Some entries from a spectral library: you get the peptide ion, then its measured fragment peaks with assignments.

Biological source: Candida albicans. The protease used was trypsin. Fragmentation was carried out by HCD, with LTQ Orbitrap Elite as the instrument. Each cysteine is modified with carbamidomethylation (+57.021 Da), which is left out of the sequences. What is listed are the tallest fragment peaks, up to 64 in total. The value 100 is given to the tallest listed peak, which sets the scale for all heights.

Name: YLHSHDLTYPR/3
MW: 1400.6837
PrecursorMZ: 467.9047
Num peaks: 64
102.056 6
110.072 37 imm. H
112.088 5 imm. R-NH3
115.087 3
117.103 5
119.050 5
120.081 5
129.103 100
130.087 4
136.076 89 imm. Y
147.113 7
157.098 14
158.092 5 y1-NH3
166.062 4
171.077 3
173.129 10
175.120 19 y1
185.166 9
189.088 10
197.104 4
199.181 5
201.124 7
213.161 4
217.083 9
225.099 15
227.176 4
228.135 6
249.161 18 a2
251.151 7
255.146 11 y2-NH3
261.157 5
272.173 10 y2
333.189 9
340.126 4 SHD internal
377.171 5 b6++
435.238 7 y3
448.715 9
451.231 3 y7++
462.232 4 precursor-NH3+++
470.337 5
477.185 6 HSHD internal
478.235 3
504.727 3
508.221 4
513.237 18
536.286 17 y4
554.270 5 y9-H2O++
563.278 5 y9++
576.277 4
577.295 5
577.758 9
612.269 3
612.763 8
621.275 75
649.370 10 y5
704.407 3
705.409 4
709.278 3
720.375 4
740.359 7
753.334 3 b6
764.397 9 y6
901.457 6 y7
988.489 7 y8
Estimated confidence: very strong